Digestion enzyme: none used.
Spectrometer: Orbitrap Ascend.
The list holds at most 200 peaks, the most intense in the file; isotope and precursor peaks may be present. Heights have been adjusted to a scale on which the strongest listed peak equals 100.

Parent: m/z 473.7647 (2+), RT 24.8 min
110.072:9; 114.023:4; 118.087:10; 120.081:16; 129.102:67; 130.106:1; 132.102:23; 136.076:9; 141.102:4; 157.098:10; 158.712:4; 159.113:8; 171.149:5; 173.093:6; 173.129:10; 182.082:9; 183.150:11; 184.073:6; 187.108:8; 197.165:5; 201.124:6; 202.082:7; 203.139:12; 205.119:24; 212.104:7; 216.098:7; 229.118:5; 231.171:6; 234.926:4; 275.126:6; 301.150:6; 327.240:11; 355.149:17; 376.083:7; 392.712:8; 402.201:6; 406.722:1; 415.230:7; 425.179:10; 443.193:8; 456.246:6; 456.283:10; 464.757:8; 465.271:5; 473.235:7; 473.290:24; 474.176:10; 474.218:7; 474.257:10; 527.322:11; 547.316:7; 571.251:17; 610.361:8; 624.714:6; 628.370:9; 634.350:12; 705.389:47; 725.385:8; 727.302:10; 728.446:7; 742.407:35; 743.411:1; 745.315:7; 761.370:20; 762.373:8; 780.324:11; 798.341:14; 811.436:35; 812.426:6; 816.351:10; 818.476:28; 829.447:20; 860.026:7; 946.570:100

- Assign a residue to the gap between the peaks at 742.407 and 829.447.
  The gap amounts to 87.040; the matching residue is serine (S) at residue mass 87.032.

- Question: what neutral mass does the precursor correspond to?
  Applying (m/z − 1.00728) × 2 yields 945.515 Da.

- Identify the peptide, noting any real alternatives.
  KVVEATNSV 99%

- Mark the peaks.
  y1+ at 118.087, y2-H2O+ at 187.108, y2+ at 205.119, y3-H2O+ at 301.150, b3+ at 327.240, y4-H2O+ at 402.201, b8++ at 415.230, b4+ at 456.283, precursor-H2O++ at 464.757, b5+ at 527.322, b6-H2O+ at 610.361, b6+ at 628.370, b7-NH3+ at 725.385, b7+ at 742.407, b7+ 13C at 743.411, b8-H2O+ at 811.436, b8-NH3+ at 812.426, b8+ at 829.447
Likely interfering peptide: SPNSGQSSAL [z=2] - y1+ at 132.102, y2+ at 203.139, b5+ at 443.193, b6+ at 571.251, b8+ at 745.315, b9+ at 816.351